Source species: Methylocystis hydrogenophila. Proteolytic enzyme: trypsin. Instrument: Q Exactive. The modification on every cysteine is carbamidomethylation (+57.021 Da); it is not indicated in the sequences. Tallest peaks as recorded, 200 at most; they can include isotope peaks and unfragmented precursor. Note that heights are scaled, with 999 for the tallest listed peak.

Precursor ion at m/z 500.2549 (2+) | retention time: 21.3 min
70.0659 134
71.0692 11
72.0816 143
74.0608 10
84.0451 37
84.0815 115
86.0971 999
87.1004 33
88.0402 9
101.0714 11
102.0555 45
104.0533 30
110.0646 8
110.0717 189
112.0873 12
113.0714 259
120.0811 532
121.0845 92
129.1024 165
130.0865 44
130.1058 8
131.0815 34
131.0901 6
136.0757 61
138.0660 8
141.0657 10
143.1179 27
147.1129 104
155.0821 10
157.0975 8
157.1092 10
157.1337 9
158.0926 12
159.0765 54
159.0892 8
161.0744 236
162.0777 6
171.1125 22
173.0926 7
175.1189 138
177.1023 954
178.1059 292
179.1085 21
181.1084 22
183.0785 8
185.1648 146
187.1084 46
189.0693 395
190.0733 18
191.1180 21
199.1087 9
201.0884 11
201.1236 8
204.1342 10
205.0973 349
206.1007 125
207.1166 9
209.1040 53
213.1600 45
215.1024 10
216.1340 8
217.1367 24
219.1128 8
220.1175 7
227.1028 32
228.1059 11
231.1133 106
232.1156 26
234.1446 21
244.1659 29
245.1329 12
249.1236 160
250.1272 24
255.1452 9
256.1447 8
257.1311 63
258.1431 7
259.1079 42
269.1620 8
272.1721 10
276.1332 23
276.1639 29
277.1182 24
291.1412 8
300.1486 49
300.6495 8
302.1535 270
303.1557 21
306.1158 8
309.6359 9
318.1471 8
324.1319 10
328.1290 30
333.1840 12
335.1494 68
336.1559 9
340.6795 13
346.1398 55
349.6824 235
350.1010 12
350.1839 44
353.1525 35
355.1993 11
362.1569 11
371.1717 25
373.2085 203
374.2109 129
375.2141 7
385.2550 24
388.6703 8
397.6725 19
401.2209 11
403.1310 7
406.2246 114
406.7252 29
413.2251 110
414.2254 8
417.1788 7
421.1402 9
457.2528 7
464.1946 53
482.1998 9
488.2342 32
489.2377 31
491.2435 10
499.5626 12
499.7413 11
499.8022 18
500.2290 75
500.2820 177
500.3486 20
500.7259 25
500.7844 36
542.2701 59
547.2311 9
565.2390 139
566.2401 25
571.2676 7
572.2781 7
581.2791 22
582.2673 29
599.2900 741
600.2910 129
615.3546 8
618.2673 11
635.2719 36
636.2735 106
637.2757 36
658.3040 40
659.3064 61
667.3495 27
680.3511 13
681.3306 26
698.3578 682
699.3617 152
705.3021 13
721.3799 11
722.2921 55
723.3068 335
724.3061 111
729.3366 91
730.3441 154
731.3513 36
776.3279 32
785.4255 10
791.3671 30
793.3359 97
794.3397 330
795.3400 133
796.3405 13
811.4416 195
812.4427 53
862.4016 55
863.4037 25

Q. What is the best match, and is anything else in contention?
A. GMIVGEHTR
Est. probability: 99%
Alternatives: -

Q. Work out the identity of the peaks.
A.
175.1189,y1
276.1639,y2
413.2251,y3
542.2701,y4
599.2900,y5
300.1486,y5²⁺
698.3578,y6
349.6824,y6²⁺
811.4416,y7
406.2246,y7²⁺
189.0693,b2
302.1535,b3
401.2209,b4
157.1092,y1-H2O
158.0926,y1-NH3
581.2791,y5-H2O
582.2673,y5-NH3
291.1412,y5-H2O²⁺
680.3511,y6-H2O
681.3306,y6-NH3
340.6795,y6-H2O²⁺
161.0744,a2
129.1024,int. VG-CO
157.0975,int. VG
185.1648,int. IV-CO
213.1600,int. IV
217.1367,int. MI-CO
245.1329,int. MI
324.1319,int. GEH
72.0816,imm. V
74.0608,imm. T
84.0451,imm. E-H2O
86.0971,imm. L/I
102.0555,imm. E
104.0533,imm. M
110.0717,imm. H
112.0873,imm. R-NH3
87.1004,imm. L/I+i
130.1058,int. VG-CO+i
162.0777,a2+i
190.0733,b2+i
300.6495,y5²⁺+i
303.1557,b3+i
350.1839,y6²⁺+i
406.7252,y7²⁺+i
414.2254,y3+i
600.2910,y5+i
699.3617,y6+i
812.4427,y7+i

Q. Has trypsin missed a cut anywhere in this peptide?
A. None present.